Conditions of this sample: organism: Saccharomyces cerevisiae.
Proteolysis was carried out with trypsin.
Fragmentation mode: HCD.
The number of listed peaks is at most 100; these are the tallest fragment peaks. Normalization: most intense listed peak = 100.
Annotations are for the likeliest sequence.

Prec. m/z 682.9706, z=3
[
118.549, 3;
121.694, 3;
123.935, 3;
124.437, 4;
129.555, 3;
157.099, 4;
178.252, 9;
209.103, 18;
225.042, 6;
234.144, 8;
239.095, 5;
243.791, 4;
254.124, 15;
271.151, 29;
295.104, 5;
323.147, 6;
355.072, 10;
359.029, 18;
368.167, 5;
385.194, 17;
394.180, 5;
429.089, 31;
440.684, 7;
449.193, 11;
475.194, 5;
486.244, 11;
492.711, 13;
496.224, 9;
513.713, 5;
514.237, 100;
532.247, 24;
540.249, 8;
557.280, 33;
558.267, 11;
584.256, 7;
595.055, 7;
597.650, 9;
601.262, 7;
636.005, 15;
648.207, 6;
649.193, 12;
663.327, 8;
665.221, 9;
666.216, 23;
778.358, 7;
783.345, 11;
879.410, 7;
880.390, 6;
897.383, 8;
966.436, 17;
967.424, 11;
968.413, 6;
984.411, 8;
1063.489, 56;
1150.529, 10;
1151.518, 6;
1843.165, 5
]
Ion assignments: y10 = 1063.489; y10++ = 532.247; b2 = 209.103; y9 = 966.436; b10++ = 492.711; b9++ = 449.193; b8 = 783.345; y11 = 1150.529; y6 = 663.327; b9 = 897.383; b10 = 984.411; y2 = 234.144; y7 = 778.358; b9-NH3++ = 440.684; y8 = 879.410; b3 = 323.147; b4 = 394.180
Candidates: {"AHNASTSNNSPSTDNDSISK": 0.75, "another sequence or form": 0.25}